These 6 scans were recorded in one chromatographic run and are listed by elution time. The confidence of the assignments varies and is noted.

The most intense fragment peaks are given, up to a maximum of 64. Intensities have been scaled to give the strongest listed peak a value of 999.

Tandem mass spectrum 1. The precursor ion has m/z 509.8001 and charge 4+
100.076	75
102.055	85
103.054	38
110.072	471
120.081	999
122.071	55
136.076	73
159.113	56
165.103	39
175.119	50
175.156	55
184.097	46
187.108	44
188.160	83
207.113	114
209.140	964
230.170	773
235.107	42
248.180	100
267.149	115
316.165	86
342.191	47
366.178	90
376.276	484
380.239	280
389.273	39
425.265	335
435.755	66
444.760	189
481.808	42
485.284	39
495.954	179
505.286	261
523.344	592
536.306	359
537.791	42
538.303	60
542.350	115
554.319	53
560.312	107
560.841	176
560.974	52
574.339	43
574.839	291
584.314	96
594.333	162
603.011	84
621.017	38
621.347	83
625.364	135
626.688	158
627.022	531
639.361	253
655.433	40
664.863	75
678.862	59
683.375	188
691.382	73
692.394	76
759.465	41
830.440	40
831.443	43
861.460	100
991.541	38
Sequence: no confident match
Precursor neutral mass: 2035.171 Da

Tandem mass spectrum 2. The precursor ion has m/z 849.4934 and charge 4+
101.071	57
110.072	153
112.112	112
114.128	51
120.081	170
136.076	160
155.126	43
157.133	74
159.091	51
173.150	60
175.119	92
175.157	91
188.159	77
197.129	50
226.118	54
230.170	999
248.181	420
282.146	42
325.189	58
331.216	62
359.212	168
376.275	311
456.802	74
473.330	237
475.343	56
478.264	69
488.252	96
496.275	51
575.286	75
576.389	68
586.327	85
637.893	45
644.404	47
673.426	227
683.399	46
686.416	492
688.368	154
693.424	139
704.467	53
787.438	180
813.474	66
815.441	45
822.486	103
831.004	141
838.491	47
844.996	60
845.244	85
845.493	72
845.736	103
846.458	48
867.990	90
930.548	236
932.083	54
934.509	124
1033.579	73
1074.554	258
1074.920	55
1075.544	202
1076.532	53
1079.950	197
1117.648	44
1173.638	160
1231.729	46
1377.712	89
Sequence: (tmt)-EESLVFVQTDK(tmt)PIYK(tmt)PEQTVK(tmt)
Certainty: confident, 99%
Precursor neutral mass: 3393.944 Da | Order not shown by the fragments: Q8-D10, P12-Y14, P16-Q18
Explained peaks: whole tag = 230.170; y_1 = 376.275; y_6 = 930.548; y_11^3+ = 673.426; b_5 = 787.438; imm(F) = 120.081; b_1 = 359.212; imm(Y) = 136.076; b_4 = 688.368; y_10^2+ = 831.004; b_6 = 934.509; b_15^3+ = 822.486; precursor-NH3^4+ 13C2 = 845.736; b_2 = 488.252; b_11^2+ = 867.990; b_10 = 1377.712; precursor-NH3^4+ = 845.244; b_3 = 575.286; b_7 = 1033.579; precursor-NH3^4+ 13C = 845.493; y_3 = 576.389; a_1 = 331.216; precursor-H2O^4+ = 844.996; imm(Q) = 101.071; y_2 = 475.343; y_7^2+ = 644.404

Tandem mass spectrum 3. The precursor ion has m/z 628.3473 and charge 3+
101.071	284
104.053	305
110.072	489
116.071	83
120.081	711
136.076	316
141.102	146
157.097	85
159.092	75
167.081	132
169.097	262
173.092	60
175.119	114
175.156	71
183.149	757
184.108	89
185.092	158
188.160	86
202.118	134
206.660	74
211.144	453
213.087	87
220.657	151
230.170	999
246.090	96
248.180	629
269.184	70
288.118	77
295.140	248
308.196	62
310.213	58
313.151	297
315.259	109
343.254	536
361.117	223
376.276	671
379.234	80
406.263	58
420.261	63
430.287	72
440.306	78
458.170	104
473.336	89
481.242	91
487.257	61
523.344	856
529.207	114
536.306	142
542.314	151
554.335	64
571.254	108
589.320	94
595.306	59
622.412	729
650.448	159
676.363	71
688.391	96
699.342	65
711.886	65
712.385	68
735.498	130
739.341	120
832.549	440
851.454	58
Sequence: MNDPLPAPSQPIVFK(tmt)
Certainty: confident, 99%
Precursor neutral mass: 1882.020 Da | Order not shown by the fragments: M1-N2, P6-A7, P8-Q10
Explained peaks: whole tag = 230.170; y_2 = 523.344; y_3 = 622.412; imm(F) = 120.081; y_1 = 376.276; y_5 = 832.549; imm(M) = 104.053; PSQ internal = 313.151; imm(Q) = 101.071; PSQ-H2O internal = 295.140; b_3 = 361.117; y_4 = 735.498; b_7 = 739.341; b_5 = 571.254; b_4 = 458.170; b_2 = 246.090; PAPSQ internal = 481.242; PLPA internal = 379.234; PLP internal = 308.196; PIV internal = 310.213

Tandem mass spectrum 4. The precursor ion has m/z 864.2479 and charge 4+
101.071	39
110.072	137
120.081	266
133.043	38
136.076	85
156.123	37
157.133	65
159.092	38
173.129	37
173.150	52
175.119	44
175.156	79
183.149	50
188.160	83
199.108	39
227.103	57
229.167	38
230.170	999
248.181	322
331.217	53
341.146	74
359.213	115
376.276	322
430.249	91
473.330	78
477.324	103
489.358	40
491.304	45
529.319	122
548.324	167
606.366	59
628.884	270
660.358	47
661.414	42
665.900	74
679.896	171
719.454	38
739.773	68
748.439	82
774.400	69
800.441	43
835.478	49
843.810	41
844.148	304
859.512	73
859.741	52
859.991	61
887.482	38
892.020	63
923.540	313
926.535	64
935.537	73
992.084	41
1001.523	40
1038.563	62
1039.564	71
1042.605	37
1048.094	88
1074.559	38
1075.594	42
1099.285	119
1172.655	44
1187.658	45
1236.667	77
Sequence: (tmt)-EAVMNINK(tmt)PGSLFK(tmt)PTN(deam)GFLETK(tmt) at M+1
Certainty: probable, 90%
Precursor neutral mass: 3452.962 Da (M+1 peak) | Order not shown by the fragments: P9-K14, P15-T16, G18-F19
Explained peaks: whole tag = 230.170; y_1 = 376.276; y_6 = 923.540; b_17^3+ = 844.148; imm(F) = 120.081; b_8^2+ = 679.896; b_3 = 529.319; b_1 = 359.213; y_2 = 477.324; b_2 = 430.249; y_15^2+ = 1048.094; y_9 = 1236.667; y_7 13C = 1039.564; b_5 = 774.400; b_14^3+ = 739.773; y_7 = 1038.563; precursor-NH3^4+ 13C = 859.991; y_3 = 606.366; a_1 = 331.217; precursor-NH3^4+ = 859.741; b_4 = 660.358; b_7 = 1001.523; PT internal = 199.108; y_4 = 719.454; b_6 = 887.482

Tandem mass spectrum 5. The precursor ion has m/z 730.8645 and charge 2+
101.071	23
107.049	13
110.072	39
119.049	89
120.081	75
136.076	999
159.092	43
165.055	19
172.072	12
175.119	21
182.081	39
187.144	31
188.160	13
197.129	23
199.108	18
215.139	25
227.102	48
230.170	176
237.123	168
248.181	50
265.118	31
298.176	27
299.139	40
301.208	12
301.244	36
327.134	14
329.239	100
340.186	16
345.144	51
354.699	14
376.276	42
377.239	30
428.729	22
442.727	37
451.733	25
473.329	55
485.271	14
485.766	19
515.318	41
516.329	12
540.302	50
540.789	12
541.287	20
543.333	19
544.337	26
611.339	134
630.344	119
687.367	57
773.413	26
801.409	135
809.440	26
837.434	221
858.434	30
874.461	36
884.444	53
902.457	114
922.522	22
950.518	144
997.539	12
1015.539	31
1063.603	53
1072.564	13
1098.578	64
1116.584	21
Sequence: (tmt)-VWDGNTLTYY
Certainty: confident, 99%
Precursor neutral mass: 1459.714 Da | Order not shown by the fragments: none
Explained peaks: imm(Y) = 136.076; whole tag = 230.170; TY-CO internal = 237.123; b_5 = 801.409; b_3 = 630.344; b_6 = 902.457; b_1 = 329.239; b_8-H2O = 1098.578; b_4 = 687.367; b_6-H2O = 884.444; y_2 = 345.144; imm(W) = 159.092; b_2 = 515.318; y_1 = 182.081; a_1 = 301.244; a_6 = 874.461; b_7 = 1015.539; TY internal = 265.118; TL-CO internal = 187.144; a_5 = 773.413; TL internal = 215.139; TL-H2O internal = 197.129; b_8 = 1116.584; y_2-H2O = 327.134; GN internal = 172.072; b_7-H2O = 997.539

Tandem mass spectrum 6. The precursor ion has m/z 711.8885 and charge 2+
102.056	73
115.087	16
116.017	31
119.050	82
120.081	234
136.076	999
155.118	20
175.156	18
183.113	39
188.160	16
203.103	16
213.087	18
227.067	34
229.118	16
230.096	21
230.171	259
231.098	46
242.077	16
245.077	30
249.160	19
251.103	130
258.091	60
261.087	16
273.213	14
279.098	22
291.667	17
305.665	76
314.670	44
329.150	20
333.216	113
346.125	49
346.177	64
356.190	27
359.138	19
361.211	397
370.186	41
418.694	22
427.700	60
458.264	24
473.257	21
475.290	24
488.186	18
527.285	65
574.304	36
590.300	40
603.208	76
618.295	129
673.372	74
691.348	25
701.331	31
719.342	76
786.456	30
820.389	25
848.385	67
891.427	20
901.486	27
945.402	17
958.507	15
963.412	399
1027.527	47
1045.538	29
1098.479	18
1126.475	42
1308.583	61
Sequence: (tmt)-QDTVIDGSFIV
Certainty: possible, 40%
Other candidates: (tmt)-QDTVLDGSFIV (possible, 40%)
Mass alone cannot separate the I and L versions.
Precursor neutral mass: 1421.762 Da
Explained peaks, taking the likeliest candidate: whole tag = 230.171; imm(F) = 120.081; b_4 = 673.372; b_8-H2O = 1027.527; b_3 = 574.304; b_5 = 786.456; b_8 = 1045.538; b_6 = 901.486; b_2 = 473.257; b_7 = 958.507

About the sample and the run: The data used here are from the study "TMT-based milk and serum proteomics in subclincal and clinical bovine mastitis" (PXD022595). The sample was taken from Bos taurus. The sample: material: serum. For digestion, trypsin was used. The mass spectrometer used for acquisition was Q Exactive.